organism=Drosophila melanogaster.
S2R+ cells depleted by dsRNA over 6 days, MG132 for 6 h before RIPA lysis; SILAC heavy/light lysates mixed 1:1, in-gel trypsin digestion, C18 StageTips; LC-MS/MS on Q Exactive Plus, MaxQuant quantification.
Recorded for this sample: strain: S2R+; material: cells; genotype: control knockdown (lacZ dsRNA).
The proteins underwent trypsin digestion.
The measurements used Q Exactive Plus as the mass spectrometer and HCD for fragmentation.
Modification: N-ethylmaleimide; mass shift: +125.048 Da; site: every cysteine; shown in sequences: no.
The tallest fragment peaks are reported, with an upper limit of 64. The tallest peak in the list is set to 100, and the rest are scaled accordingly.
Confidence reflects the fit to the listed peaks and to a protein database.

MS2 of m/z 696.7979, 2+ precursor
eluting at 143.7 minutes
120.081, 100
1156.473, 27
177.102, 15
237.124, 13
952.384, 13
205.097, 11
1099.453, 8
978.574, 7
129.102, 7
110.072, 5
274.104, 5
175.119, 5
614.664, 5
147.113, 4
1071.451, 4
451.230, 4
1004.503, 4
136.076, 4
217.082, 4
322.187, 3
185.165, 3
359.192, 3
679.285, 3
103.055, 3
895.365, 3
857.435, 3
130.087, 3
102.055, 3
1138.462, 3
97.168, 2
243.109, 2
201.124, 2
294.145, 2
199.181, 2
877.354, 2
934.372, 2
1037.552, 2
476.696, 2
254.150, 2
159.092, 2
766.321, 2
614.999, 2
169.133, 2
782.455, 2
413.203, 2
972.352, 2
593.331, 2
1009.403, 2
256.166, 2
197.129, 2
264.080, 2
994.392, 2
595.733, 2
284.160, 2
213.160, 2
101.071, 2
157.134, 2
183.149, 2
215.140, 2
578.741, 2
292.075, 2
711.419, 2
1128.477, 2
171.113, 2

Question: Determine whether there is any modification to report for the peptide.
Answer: No, none.

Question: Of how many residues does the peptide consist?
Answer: Number of residues: 12.

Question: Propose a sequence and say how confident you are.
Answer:
1. AIHECSEGFGFA	almost certain, 99%

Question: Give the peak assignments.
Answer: 102.055 [Imm-E], 110.072 [Imm-H], 120.081 [Imm-F], 157.134 [a2], 177.102 [internal-GF-CO], 205.097 [internal-GF], 217.082 [internal-SE], 237.124 [y2], 274.104 [internal-SEG], 294.145 [y3], 322.187 [b3], 451.230 [b4], 476.696 [b8++], 578.741 [b10++], 595.733 [y10-H2O++], 679.285 [b5], 766.321 [b6], 877.354 [b7-H2O], 895.365 [b7], 934.372 [b8-H2O], 952.384 [b8], 1071.451 [a9], 1099.453 [b9], 1128.477 [a10], 1138.462 [b10-H2O], 1156.473 [b10]

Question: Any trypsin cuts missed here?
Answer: There are none.

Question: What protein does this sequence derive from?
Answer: HECT-type E3 ubiquitin transferase (HUWE1, X2JF73), residues 5140 to 5151.

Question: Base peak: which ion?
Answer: The signal at m/z 120.081 corresponds to Imm-F, namely the immonium ion of phenylalanine.